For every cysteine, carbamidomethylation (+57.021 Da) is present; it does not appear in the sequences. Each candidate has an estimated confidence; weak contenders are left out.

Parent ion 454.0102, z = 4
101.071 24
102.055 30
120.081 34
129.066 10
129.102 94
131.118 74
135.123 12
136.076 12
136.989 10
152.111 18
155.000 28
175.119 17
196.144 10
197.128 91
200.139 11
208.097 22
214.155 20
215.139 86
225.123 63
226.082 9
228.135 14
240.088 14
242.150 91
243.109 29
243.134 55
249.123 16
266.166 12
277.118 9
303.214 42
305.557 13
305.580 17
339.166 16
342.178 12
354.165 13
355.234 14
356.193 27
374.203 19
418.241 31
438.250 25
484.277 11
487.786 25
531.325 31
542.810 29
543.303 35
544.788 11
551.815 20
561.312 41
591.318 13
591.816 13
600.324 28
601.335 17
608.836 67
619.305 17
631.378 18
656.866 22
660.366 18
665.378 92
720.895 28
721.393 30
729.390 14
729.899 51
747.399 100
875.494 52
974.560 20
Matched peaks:
y2 +RK 303.214
y2^2 152.111
y3 +D 418.241
y4 +I 531.325
y4^2 266.166
y5 +E 660.366
y6 +S 747.399
y6^2 374.203
y7 +K 875.494
y7^2 438.250
y8 +V 974.560
y8^2 487.786
y9^2 +Q 551.815
y10^2 +N 608.836
y11^2 +L 665.378
y12^2 +E 729.899
b2 +IQ 242.150
b3 +L 355.234
b4 +E 484.277
y1-18 129.102
y6-18 729.390
y9-18^2 542.810
y9-17^2 543.303
y10-17^2 600.324
y11-17^2 656.866
y12-18^2 720.895
y12-17^2 721.393
b2-17 225.123
a2 214.155
internal-LN-28 200.139
internal-LE-28 215.139
internal-LN 228.135
internal-NQ 243.109
internal-LE 243.134
internal-NQV 342.178
internal-LNQ 356.193
imm Q 101.071
imm E 102.055
Peptide call: IQLELNQVKSEIDRK
Estimated probability: 0.99
Molecular formula: C78H137N23O26; Monoisotopic mass: 1812.0105 Da; Share of listed intensity explained: 71%; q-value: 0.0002; Residues the ladder does not order: I1-Q2, R14-K15

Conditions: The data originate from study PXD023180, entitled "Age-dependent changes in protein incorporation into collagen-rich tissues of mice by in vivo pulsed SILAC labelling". Derived from Mus musculus. Conditions of this sample: treatment: pulsed SILAC heavy lysine diet. The proteins were cleaved with trypsin. For these spectra the fragmentation method was HCD.